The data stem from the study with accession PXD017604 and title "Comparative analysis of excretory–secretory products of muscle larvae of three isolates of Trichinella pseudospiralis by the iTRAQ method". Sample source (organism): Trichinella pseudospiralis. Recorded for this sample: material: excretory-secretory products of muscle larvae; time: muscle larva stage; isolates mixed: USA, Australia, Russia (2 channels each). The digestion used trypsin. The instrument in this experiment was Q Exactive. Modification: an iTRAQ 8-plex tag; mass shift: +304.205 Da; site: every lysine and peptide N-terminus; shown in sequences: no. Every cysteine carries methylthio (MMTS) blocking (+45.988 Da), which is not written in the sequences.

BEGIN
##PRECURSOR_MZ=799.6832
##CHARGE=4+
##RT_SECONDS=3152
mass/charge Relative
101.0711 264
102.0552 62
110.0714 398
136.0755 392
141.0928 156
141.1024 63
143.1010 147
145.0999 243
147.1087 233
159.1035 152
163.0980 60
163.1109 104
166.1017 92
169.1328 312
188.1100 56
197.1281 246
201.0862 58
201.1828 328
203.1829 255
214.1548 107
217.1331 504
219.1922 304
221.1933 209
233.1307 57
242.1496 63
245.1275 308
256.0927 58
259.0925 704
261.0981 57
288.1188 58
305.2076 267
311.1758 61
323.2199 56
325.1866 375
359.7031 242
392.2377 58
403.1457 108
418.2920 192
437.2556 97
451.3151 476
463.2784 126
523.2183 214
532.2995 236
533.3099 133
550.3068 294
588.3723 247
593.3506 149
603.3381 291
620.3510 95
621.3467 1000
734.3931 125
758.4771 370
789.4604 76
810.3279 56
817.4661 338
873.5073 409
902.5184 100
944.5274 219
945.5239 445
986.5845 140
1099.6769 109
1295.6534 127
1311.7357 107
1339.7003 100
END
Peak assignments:
ion	m/z
Q immonium	101.0711
E immonium	102.0552
H immonium	110.0714
Y immonium	136.0755
internal PV-CO	169.1328
internal PV	197.1281
internal AE	201.0862
internal IQ-CO	214.1548
internal PF-CO	217.1331
internal IQ	242.1496
internal PF	245.1275
internal SAE	288.1188
internal PVQ	325.1866
b1	392.2377
internal DSAE	403.1457
y5++	437.2556
y1	451.3151
b2	463.2784
internal PFYD	523.2183
b3-H2O	532.2995
b3	550.3068
y2	588.3723
a4	593.3506
b4-H2O	603.3381
b4	621.3467
y4	758.4771
b6	817.4661
y5	873.5073
b7	945.5239
y6	986.5845
y7	1099.6769
Suggested sequence: SASAPVQPFYDSAEIQTLIN[+0.9840]GLHK
Confidence in the match: confident
Modifications: deamidation on N20
Matched intensity: 61%
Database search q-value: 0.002
Precursor neutral mass: 3194.704 Da